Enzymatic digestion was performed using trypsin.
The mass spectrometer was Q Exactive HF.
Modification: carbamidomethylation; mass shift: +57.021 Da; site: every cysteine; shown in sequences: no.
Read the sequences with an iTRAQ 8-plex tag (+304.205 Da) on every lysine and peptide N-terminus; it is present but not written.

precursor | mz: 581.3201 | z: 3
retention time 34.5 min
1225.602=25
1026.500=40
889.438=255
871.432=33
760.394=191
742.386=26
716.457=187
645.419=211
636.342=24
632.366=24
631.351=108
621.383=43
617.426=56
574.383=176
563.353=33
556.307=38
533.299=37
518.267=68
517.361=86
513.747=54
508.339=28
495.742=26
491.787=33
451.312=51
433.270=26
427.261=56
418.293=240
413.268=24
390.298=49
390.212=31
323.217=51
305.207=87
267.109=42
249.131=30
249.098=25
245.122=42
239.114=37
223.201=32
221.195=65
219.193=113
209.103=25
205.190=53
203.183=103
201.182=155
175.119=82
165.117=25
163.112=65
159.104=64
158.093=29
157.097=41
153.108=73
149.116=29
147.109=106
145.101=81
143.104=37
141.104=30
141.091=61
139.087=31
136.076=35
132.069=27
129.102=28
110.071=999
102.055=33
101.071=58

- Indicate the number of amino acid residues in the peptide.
  Residues: 13.

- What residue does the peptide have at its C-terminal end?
  R = arginine.

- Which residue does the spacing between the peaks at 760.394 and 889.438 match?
  For a gap of 129.044, the match is glutamate (E), with residue mass 129.043.

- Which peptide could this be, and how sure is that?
  LVGAAHEELQQSR
Certainty: 99%

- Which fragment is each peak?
  y1 at 175.12; y3 at 390.21; y4 at 518.27; y5 at 631.35; y6 at 760.39; y7 at 889.44; y8 at 1026.50; y8^2 at 513.75; y11 at 1225.60; b1 at 418.29; b2 at 517.36; b3 at 574.38; b4 at 645.42; b5 at 716.46; b6^2 at 427.26; b7^2 at 491.79; b8^2 at 556.31; y1-17 at 158.09; y2-17 at 245.12; y6-18 at 742.39; y7-18 at 871.43; a1 at 390.30; a4 at 617.43; int VG-28 at 129.10; int VG at 157.10; int AH at 209.10; int HE-28 at 239.11; int HE-18 at 249.10; int HE at 267.11; imm(Q) at 101.07; imm(E) at 102.06; imm(H) at 110.07

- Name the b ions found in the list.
  b1, b2, b3, b4, b5, b6, b7 and b8.

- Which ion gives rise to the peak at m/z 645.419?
  m/z 645.419 is b4: the first 4 residues (LVGA), charge 1+.

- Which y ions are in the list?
  y1, y3, y4, y5, y6, y7, y8 and y11.

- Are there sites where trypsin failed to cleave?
  None present.